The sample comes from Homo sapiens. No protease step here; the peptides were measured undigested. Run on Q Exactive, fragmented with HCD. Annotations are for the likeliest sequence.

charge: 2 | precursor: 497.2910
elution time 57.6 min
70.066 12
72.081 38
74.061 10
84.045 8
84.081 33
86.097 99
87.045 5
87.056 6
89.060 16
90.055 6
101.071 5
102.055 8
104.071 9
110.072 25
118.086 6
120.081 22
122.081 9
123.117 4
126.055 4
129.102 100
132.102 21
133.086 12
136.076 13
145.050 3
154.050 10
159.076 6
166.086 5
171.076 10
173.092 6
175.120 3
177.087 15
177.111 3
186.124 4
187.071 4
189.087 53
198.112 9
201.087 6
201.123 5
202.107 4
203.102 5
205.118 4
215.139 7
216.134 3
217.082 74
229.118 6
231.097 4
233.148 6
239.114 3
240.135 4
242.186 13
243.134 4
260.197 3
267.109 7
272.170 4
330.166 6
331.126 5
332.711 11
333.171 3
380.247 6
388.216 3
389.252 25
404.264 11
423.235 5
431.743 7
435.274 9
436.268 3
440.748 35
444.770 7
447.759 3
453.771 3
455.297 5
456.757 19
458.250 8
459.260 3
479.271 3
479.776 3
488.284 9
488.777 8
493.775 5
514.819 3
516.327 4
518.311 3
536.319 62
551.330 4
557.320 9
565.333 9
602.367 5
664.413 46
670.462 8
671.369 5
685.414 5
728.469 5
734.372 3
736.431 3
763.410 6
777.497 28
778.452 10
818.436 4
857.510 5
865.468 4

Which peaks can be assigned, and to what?
132.102 [y1+ +L] | 435.274 [y3+ +FR] | 536.319 [y4+ +T] | 664.413 [y5+ +K] | 332.711 [y5++] | 777.497 [y6+ +L] | 389.252 [y6++] | 453.771 [y7++ +E] | 217.082 [b2+ +SE] | 330.166 [b3+ +L] | 431.743 [b7++] | 518.311 [y4-H2O+] | 380.247 [y6-H2O++] | 444.770 [y7-H2O++] | 189.087 [a2+] | 488.284 [prec-H2O++] | 488.777 [prec-NH3++] | 215.139 [internal EL-CO] | 242.186 [internal LK] | 243.134 [internal EL] | 74.061 [Imm-T] | 84.045 [Imm-E-H2O] | 84.081 [Imm-K-NH3] | 86.097 [Imm-L/I] | 102.055 [Imm-E] | 120.081 [Imm-F]

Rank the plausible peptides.
SELKTFRL
Confidence in the match: confident

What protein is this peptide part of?
Protein NLRC5 (NLRC5, Q86WI3), residues 1494 to 1501.